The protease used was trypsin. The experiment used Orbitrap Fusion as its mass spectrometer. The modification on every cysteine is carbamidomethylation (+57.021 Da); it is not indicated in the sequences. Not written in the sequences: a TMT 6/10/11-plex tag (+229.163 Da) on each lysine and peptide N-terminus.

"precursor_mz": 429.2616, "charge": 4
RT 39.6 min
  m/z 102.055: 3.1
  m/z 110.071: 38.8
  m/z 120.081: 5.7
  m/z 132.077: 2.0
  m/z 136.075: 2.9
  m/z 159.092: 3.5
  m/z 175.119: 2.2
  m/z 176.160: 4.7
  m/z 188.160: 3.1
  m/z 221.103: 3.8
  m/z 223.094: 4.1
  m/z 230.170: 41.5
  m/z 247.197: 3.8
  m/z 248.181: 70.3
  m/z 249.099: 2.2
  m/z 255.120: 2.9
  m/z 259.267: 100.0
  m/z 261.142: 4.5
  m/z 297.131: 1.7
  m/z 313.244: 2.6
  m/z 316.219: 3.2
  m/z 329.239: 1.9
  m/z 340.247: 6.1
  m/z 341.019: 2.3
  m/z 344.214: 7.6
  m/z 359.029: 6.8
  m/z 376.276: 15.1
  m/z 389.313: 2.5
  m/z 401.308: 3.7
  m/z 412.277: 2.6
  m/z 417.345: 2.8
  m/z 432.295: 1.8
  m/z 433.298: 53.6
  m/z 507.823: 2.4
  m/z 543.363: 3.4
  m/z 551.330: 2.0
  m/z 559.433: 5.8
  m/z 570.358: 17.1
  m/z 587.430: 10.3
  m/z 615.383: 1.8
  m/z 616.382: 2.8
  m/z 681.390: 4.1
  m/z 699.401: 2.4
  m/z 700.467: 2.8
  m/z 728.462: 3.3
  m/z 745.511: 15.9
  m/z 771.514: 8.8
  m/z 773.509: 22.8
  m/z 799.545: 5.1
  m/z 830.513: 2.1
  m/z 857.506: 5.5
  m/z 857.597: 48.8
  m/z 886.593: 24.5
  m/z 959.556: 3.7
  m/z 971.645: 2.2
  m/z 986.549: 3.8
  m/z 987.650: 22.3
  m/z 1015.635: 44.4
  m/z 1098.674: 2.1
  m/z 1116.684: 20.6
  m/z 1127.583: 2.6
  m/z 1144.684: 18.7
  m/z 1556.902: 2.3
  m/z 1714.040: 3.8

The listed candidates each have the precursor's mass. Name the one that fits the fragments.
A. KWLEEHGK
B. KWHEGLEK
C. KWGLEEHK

A = KWLEEHGK. Matched ions (b and y): 9 for A, 4 for B and 5 for C.

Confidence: 0.99
Peak labels: 102.055 imm(E), 110.071 imm(H), 159.092 imm(W), 230.170 whole tag, 376.276 y1, 433.298 y2, 559.433 a1, 570.358 y3, 587.430 b1, 681.390 y4-H2O, 699.401 y4, 745.511 a2, 773.509 b2, 886.593 b3, 1015.635 b4, 1116.684 a5, 1144.684 b5, 1714.040 parent